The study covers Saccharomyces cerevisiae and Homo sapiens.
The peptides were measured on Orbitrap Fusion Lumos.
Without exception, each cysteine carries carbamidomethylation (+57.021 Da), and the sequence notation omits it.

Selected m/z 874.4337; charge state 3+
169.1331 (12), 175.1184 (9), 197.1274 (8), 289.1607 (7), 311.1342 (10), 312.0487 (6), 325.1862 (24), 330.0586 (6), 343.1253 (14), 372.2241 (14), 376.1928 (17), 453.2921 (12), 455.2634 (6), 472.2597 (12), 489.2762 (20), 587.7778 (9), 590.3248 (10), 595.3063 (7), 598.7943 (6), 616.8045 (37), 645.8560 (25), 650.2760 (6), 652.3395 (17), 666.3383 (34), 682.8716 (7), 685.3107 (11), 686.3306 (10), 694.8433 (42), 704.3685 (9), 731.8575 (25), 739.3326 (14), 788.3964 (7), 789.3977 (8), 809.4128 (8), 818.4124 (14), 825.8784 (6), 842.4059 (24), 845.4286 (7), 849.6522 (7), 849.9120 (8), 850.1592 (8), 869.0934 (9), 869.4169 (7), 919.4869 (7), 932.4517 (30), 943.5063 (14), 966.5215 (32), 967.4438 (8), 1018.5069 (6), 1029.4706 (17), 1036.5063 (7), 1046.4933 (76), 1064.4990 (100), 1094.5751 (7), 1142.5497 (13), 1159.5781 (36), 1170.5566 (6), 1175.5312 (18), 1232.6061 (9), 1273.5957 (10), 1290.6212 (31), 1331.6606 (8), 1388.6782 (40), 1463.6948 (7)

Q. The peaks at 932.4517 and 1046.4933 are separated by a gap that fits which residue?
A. Taking the difference yields 114.0416, in agreement with asparagine (N), residue mass 114.0429.

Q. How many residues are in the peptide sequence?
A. The peptide has 23 residues.

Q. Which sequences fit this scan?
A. {"VKRS[Phospho]PPVVSSDVMLNNNNTLSNR": "secure, 98%"}

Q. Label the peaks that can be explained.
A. 169.1331 (internal PV-CO), 175.1184 (y1), 197.1274 (internal PV), 289.1607 (y2), 376.1928 (y3), 453.2921 (b4-H3PO4), 472.2597 (b8++), 489.2762 (y4), 590.3248 (y5), 616.8045 (b11++), 666.3383 (b12++), 682.8716 (b13-H3PO4++), 704.3685 (y6), 731.8575 (b13++), 788.3964 (b14++), 818.4124 (y7), 845.4286 (b15++), 932.4517 (y8), 943.5063 (b8), 1029.4706 (y9-NH3), 1046.4933 (y9), 1142.5497 (y10-NH3), 1159.5781 (y10), 1232.6061 (b11), 1273.5957 (y11-NH3), 1290.6212 (y11), 1331.6606 (b12)

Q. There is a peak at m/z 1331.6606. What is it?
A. m/z 1331.6606 is labelled b12, which refers to the first 12 residues (VKRSPPVVSSDV), charge 1+.

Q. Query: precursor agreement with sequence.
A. Error in ppm: 0.0 (calculated m/z 874.4337).

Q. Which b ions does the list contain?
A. b8, b11, b12, b13, b14 and b15.